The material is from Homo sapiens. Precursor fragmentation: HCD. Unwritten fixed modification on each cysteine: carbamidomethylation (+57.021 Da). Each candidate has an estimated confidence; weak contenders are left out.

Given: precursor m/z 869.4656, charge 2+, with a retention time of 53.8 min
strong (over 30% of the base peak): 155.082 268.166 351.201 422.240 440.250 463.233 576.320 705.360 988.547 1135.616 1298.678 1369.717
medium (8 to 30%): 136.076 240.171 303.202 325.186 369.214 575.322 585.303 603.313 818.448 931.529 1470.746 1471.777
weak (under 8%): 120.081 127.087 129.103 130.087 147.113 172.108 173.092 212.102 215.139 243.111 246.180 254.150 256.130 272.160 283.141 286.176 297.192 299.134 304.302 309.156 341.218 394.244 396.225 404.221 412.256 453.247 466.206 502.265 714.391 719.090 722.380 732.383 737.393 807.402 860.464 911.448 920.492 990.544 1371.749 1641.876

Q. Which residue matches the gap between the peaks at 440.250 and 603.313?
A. The spacing comes out at 163.063. That corresponds to tyrosine (Y), residue mass 163.063.

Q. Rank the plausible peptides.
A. PGLTAYFGLLEICGVK
Probability: 99%

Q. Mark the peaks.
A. 147.113 [y1]; 246.180 [y2]; 303.202 [y3]; 463.233 [y4]; 576.320 [y5]; 705.360 [y6]; 818.448 [y7]; 931.529 [y8]; 988.547 [y9]; 1135.616 [y10]; 1298.678 [y11]; 1369.717 [y12]; 155.082 [b2]; 268.166 [b3]; 369.214 [b4]; 440.250 [b5]; 603.313 [b6]; 807.402 [b8]; 920.492 [b9]; 129.103 [y1-H2O]; 130.087 [y1-NH3]; 286.176 [y3-NH3]; 351.201 [b4-H2O]; 422.240 [b5-H2O]; 585.303 [b6-H2O]; 127.087 [a2]; 240.171 [a3]; 341.218 [a4]; 412.256 [a5]; 575.322 [a6]; 860.464 [prec-H2O++]; 173.092 [TA internal]; 215.139 [LT internal]; 254.150 [GLT-H2O internal]; 272.160 [GLT internal]; 120.081 [Imm-F]; 136.076 [Imm-Y]